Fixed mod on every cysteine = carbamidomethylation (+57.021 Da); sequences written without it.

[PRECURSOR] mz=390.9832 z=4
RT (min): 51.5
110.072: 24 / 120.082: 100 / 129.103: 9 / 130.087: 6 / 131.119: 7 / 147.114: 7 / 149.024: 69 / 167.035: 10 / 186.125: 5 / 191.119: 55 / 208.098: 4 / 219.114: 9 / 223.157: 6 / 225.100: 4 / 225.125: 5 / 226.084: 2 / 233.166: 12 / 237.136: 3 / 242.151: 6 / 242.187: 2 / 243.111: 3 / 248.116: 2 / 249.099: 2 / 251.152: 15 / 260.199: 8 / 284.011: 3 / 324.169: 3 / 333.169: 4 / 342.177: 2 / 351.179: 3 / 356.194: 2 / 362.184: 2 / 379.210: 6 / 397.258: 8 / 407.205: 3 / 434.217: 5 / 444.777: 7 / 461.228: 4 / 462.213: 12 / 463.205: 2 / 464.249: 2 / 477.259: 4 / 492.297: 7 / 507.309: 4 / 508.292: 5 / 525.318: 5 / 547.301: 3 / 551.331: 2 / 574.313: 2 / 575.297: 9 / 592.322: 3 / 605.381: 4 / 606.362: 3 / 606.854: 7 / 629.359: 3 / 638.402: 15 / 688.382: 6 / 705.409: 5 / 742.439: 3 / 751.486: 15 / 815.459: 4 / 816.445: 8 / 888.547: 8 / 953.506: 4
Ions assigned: 147.114 is y(1), 260.199 is y(2), 397.258 is y(3), 525.318 is y(4), 638.402 is y(5), 751.486 is y(6), 888.547 is y(7), 444.777 is y(7)++, 551.331 is y(9)++, 219.114 is b(2), 129.103 is y(1)-H2O, 130.087 is y(1)-NH3, 242.187 is y(2)-H2O, 507.309 is y(4)-H2O, 508.292 is y(4)-NH3, 606.854 is y(10)-NH3++, 191.119 is a(2), 223.157 is internal HL-CO, 237.136 is internal VH, 242.151 is internal LQ, 243.111 is internal QN, 251.152 is internal HL, 342.177 is internal QNV, 351.179 is internal NVH, 356.194 is internal LQN, 379.210 is internal LQH, 492.297 is internal HLLQ, 110.072 is imm(H), 120.082 is imm(F)
Best hit: AFLQNVHLLQHLK (near certain, 99%)
Elemental formula: C73H117N21O17
Calculated monoisotopic mass: 1559.8936 Da
Mass error: +6.4 ppm
Bonds covered: 9 of 12
From protein: Zinc finger imprinted 2 (ZIM2, Q9NZV7)
Organism: Homo sapiens
Measured neutral mass: 1559.904 Da
Order not fixed by the main ion series: A1-F2, L3-Q4, N5-V6

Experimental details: The biological material was derived from Homo sapiens. Digestion was done with trypsin. Peptides were fragmented with HCD.